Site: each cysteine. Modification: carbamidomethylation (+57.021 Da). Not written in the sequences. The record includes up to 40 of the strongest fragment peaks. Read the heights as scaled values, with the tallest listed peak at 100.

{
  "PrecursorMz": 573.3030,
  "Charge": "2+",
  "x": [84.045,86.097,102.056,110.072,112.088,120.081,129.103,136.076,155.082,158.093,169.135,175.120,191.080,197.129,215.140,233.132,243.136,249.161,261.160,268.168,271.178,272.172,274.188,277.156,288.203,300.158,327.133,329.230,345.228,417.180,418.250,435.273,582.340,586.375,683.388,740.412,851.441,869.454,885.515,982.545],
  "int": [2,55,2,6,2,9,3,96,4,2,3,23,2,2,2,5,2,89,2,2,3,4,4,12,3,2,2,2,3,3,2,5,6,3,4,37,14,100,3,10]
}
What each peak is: y1 at 175.120 | y2 at 288.203 | y3 at 435.273 | y4 at 582.340 | y5 at 683.388 | y6 at 740.412 | y7 at 869.454 | y8 at 982.545 | b2 at 277.156 | y1-NH3 at 158.093 | y2-NH3 at 271.178 | y3-NH3 at 418.250 | y7-H2O at 851.441 | a2 at 249.161 | internal IE-CO at 215.140 | internal IE at 243.136 | internal FL at 261.160 | internal IEG at 300.158 | imm(E-H2O) at 84.045 | imm(L/I) at 86.097 | imm(E) at 102.056 | imm(R-NH3) at 112.088 | imm(F) at 120.081 | imm(Y) at 136.076
Top hit: YIEGTFFLR [99%]
Mods: none; Elemental formula: C56H80N12O14; Calculated monoisotopic mass: 1144.5917 Da; Precursor error: -0.2 ppm; Share of listed intensity explained: 91%; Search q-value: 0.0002; Protein: Xaa-Pro aminopeptidase (pepPI, A0ABY3Z1R9); Position in protein: 255-263; Observed mass: 1144.591 Da; Stretches of unproven order: none

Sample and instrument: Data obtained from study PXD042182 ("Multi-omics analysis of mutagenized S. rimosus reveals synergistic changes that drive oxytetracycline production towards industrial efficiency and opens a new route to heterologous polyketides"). The sample analysed here came from Streptomyces rimosus subsp. rimosus. The sample: material: cells. The proteins had been digested by trypsin. The mass spectrometer used for acquisition was Q Exactive HF. Fragment m/z values are singly charged equivalents where a charge could be assigned, and as recorded otherwise.